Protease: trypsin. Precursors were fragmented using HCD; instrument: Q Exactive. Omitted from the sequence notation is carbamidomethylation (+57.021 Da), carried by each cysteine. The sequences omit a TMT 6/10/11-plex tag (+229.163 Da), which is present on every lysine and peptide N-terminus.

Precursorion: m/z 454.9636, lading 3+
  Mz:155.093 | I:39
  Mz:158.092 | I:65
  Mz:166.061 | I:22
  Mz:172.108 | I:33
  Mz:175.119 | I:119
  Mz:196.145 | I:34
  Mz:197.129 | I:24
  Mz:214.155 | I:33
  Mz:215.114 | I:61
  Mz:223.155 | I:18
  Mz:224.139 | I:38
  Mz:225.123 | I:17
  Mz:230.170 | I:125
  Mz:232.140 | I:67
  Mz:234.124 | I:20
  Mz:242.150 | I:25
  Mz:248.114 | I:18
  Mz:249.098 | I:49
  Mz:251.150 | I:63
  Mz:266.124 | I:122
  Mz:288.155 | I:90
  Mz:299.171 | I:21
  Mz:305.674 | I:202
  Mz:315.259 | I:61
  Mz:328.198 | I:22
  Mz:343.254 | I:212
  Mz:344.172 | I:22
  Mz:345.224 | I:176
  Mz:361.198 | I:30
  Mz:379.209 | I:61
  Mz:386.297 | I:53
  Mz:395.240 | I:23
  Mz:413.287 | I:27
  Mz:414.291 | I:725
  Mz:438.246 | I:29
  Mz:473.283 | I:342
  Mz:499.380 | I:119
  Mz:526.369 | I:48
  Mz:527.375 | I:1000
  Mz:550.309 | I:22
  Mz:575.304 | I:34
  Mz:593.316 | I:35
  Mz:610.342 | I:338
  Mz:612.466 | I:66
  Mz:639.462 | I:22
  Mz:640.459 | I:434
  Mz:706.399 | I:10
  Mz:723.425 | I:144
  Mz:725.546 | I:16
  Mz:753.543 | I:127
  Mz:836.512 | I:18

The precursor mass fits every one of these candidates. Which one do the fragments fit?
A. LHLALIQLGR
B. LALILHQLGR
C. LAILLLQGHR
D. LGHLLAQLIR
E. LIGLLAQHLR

Choice B, LALILHQLGR. Number of matched b and y ions: 5 for A, 13 for B, 10 for C, 2 for D and 2 for E.

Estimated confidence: confident, 99%
Fragment ions: 158.092 [y1-NH3] | 175.119 [y1] | 214.155 [int(QL-CO)] | 215.114 [y2-NH3] | 223.155 [int(LH-CO)] | 230.170 [cleaved tag] | 232.140 [y2] | 242.150 [int(QL)] | 251.150 [int(LH)] | 266.124 [int(HQ)] | 299.171 [int(QLG)] | 305.674 [y5(2+)] | 315.259 [a1] | 328.198 [y3-NH3] | 343.254 [b1] | 345.224 [y3] | 379.209 [int(LHQ)] | 386.297 [a2] | 414.291 [b2] | 473.283 [y4] | 499.380 [a3] | 527.375 [b3] | 593.316 [y5-NH3] | 610.342 [y5] | 612.466 [a4] | 640.459 [b4] | 706.399 [y6-NH3] | 723.425 [y6] | 725.546 [a5] | 753.543 [b5] | 836.512 [y7]